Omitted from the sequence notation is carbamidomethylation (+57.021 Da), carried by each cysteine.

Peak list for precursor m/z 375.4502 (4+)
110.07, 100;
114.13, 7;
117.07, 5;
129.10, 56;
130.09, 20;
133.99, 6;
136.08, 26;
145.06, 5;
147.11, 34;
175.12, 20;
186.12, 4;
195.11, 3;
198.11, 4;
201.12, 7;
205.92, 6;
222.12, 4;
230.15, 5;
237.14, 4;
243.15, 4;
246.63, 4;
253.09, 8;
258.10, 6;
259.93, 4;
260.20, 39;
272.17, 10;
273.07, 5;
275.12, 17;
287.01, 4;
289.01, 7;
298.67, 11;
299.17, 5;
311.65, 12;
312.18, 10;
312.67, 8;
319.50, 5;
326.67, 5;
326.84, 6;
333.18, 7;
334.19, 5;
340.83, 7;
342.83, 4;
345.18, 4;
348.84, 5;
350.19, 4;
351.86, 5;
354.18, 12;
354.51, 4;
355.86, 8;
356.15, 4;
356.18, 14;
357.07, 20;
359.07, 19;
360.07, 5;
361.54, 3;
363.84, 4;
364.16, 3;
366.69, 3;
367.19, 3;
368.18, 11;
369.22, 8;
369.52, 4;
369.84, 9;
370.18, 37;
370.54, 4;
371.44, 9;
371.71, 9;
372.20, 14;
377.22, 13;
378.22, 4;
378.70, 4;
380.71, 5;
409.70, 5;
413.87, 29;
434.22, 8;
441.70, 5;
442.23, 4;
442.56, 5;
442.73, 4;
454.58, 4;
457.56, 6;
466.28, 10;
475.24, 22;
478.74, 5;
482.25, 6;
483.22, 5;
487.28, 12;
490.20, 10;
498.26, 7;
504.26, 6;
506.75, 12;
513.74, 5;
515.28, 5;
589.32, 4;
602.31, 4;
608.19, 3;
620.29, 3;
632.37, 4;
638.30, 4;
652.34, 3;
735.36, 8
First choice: HHVLHDQKEDLK (99%)
Mods: none
Precursor mass error: +1.9 ppm
Matched intensity: 45%
Protein: 2-oxoglutarate dehydrogenase, mitochondrial (WBGene00100083, A0A2A6BY56)
Precursor neutral mass: 1497.772 Da
Order not shown by the fragments: V3-L4, E9-D10
Fragment matches: imm H = 110.07; y1-H2O = 129.10; y1-NH3 = 130.09; y1 = 147.11; y2 = 260.20; b2 = 275.12; b5++ = 312.67; b3-H2O = 356.18; b6++ = 370.18; y6-H2O++ = 371.71; y6-NH3++ = 372.20; y6++ = 380.71; b10+++ = 413.87; b7++ = 434.22; y11+++ = 454.58; b4 = 487.28; b8++ = 498.26; y4 = 504.26; y8++ = 506.75; y5 = 632.37

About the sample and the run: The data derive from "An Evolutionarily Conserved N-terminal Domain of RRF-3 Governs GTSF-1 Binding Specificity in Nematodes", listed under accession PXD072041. The study covers Caenorhabditis briggsae and Pristionchus pacificus. Proteins were subjected to digestion with trypsin. The peptide ions were fragmented by HCD; the mass spectrometer was Q Exactive Plus.